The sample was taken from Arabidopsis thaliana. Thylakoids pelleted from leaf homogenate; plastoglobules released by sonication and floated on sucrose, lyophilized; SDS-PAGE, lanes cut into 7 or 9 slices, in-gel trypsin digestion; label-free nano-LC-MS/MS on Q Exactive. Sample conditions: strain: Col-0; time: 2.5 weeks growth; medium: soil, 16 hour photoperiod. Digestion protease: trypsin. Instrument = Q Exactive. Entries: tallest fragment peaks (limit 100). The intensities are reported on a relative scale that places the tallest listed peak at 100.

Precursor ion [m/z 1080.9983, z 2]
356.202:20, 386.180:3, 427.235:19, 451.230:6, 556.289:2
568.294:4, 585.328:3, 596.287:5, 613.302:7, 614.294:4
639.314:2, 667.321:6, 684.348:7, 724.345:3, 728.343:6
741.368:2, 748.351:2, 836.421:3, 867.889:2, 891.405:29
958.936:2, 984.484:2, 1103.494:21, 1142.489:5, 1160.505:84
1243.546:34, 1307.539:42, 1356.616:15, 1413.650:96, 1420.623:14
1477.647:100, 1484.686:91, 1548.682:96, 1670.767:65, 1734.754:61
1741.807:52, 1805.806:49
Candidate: NLQAWAGLM(+15.99)GPDYNYFER
Assignment confidence: 99%
Formula: C98H137N25O29S | Mass error: +4.0 ppm | Bonds covered: 11 of 17 | Source protein: PLAT domain-containing protein 1 (PLAT1, O65660) | Protein positions: 65-82
Peak assignments:
386.180  int QAW
427.235  b4
451.230  y3
596.287  b5-NH3
614.294  y4
667.321  b6-NH3
684.348  b6
724.345  b7-NH3
728.343  y5
741.368  b7
867.889  y14++
891.405  y6
1142.489  y9-H2O
1160.505  y9
1243.546  y10-CH4SO
1307.539  y10
1356.616  y11-CH4SO
1413.650  y12-CH4SO
1420.623  y11
1477.647  y12
1484.686  y13-CH4SO
1548.682  y13
1670.767  y14-CH4SO
1734.754  y14
1741.807  y15-CH4SO
1805.806  y15